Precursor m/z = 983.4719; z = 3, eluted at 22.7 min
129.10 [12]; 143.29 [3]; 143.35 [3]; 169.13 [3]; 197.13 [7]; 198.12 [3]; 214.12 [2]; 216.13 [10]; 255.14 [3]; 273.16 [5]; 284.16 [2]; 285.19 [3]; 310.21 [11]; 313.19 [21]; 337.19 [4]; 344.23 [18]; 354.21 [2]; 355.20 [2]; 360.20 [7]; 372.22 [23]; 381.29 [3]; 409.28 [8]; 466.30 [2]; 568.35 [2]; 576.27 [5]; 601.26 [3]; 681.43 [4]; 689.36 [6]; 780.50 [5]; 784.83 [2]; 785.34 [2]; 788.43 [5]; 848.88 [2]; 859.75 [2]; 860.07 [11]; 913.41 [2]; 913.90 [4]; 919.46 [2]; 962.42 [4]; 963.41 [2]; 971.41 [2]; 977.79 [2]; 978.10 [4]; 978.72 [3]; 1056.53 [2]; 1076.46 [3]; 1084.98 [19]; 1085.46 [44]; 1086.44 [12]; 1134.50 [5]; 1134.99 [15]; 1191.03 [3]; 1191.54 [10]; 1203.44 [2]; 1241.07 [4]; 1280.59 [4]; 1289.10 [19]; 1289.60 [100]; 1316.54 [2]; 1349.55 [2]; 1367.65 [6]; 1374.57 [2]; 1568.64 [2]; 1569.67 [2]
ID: not identified
Neutral mass: 2947.394 Da

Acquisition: The sample is from Akkermansia muciniphila ATCC BAA-835. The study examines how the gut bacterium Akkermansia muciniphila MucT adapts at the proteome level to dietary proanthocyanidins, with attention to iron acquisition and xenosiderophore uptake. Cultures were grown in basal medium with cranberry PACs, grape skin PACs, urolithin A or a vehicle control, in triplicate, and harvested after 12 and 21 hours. Sample conditions: strain: MucT (ATCC BAA-835); material: cells; medium: basal medium; treatment: vehicle control; time: 21 h. The proteins underwent trypsin digestion. MS2 spectra: HCD, acquired on Orbitrap Exploris 480.